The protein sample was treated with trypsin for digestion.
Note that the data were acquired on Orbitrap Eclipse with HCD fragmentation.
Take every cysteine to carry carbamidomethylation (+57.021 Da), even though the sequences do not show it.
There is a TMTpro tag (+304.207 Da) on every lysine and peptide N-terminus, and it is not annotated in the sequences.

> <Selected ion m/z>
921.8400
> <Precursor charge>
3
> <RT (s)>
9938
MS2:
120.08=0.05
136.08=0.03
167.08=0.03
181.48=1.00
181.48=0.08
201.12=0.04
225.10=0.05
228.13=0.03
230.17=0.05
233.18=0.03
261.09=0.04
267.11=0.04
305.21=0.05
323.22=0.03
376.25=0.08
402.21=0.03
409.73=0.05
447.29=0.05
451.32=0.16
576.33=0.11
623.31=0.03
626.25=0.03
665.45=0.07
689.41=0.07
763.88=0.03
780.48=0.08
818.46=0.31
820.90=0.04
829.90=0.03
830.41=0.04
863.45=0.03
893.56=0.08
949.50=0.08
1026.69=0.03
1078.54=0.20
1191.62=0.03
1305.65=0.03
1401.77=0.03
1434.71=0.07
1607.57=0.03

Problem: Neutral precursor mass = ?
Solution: 2762.498 Da, which is the difference m/z − 1.00728 multiplied by 3.

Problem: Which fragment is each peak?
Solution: {"451.32": "y1+ +K", "665.45": "y3+ +TL", "780.48": "y4+ +D", "893.56": "y5+ +I", "376.25": "b1+ +A", "447.29": "b2+ +A", "576.33": "b3+ +E", "689.41": "b4+ +L", "818.46": "b5+ +E", "949.50": "b6+ +M", "1078.54": "b7+ +E", "1191.62": "b8+ +L", "1305.65": "b9+ +N", "1434.71": "b10+ +E", "829.90": "b12++ +HS", "820.90": "b12-H2O++", "201.12": "internal SL", "225.10": "internal HS", "228.13": "internal LN", "261.09": "internal EM", "267.11": "internal EH", "305.21": "whole tag", "830.41": "b12++ 13C"}

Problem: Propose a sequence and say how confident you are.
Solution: AAELEMELNEHSLVIDTLK (99%)

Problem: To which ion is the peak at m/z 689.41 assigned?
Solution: mz=689.41; ion=b4+; description=the first 4 residues (AAEL), charge 1+

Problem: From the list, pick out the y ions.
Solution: y1, y3, y4 and y5.